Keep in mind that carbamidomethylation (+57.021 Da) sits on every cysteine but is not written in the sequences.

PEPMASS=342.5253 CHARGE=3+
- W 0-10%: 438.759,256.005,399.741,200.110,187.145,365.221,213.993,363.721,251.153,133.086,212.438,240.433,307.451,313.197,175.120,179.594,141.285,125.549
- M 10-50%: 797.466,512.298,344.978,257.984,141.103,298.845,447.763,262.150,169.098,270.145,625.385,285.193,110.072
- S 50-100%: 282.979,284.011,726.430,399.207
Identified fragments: y1+ (175.120) | y2+ (262.150) | y3+ (399.207) | y3++ (200.110) | y4+ (512.298) | y5+ (625.385) | y5++ (313.197) | y6+ (726.430) | y6++ (363.721) | y7+ (797.466) | y8++ (447.763) | y8+++ (298.845) | y8-H2O++ (438.759) | int PA-CO (141.103) | int PA (169.098) | int LH (251.153) | int PAT (270.145) | Imm-H (110.072)
Peptide matches:
1. MPATLLHSR - 0.99
Error: +5.1 ppm
Share of listed intensity explained: 54%
Backbone bonds with an ion: 8 of 8
Source protein: KN motif and ankyrin repeat domain-containing protein 4 (KANK4, Q5T7N3)
Protein's organism: Homo sapiens
Precursor neutral mass: 1024.554 Da

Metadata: The analysed material came from Homo sapiens. Acquired with HCD fragmentation.